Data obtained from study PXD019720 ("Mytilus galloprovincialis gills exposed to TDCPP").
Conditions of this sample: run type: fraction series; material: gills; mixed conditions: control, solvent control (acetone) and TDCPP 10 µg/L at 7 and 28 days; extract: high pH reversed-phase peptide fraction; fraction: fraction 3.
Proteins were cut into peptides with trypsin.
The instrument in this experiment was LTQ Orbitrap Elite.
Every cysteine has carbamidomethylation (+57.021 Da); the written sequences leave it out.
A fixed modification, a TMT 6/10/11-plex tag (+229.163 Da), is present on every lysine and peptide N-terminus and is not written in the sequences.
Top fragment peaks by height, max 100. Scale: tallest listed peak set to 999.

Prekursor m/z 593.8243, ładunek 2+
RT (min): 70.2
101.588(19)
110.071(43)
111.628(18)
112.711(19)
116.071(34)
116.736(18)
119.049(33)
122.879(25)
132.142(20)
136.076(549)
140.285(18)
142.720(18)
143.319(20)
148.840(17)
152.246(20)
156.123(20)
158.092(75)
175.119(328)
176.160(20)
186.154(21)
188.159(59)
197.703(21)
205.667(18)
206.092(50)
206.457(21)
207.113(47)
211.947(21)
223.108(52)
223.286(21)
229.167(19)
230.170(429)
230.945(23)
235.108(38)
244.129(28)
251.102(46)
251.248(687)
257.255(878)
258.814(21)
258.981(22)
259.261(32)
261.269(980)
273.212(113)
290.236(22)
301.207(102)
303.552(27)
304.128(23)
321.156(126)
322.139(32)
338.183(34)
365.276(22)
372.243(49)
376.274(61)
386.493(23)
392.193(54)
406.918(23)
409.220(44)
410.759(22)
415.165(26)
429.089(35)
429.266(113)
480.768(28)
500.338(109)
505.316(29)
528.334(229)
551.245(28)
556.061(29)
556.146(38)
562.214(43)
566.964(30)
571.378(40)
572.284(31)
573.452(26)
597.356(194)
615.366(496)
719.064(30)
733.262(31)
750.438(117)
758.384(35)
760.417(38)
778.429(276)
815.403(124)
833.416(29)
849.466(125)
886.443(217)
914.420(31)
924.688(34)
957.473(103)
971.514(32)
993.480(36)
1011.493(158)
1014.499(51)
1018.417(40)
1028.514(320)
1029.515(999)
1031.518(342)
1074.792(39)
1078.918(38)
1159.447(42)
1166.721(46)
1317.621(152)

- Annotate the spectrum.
  175.119  y1
338.183  y2
409.220  y3
572.284  y4
758.384  y6
815.403  y7
886.443  y8
301.207  b1
372.243  b2
429.266  b3
528.334  b4
615.366  b5
778.429  b6
849.466  b7
158.092  y1-NH3
321.156  y2-NH3
392.193  y3-NH3
597.356  b5-H2O
760.417  b6-H2O
273.212  a1
500.338  a4
750.438  a6
244.129  int. GVS
304.128  int. SYA-H2O
322.139  int. SYA
136.076  Y immonium
230.170  tag ion

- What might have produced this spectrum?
  AAGVSYAYR (0.99)

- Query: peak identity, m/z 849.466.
  m/z 849.466 is b7: the first 7 residues (AAGVSYA), charge 1+.

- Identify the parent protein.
  Collagen, type V/XI/XXIV/XXVII, alpha (MGAL_10B040765, A0A8B6G747), residues 192 to 200.

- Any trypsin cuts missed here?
  Zero.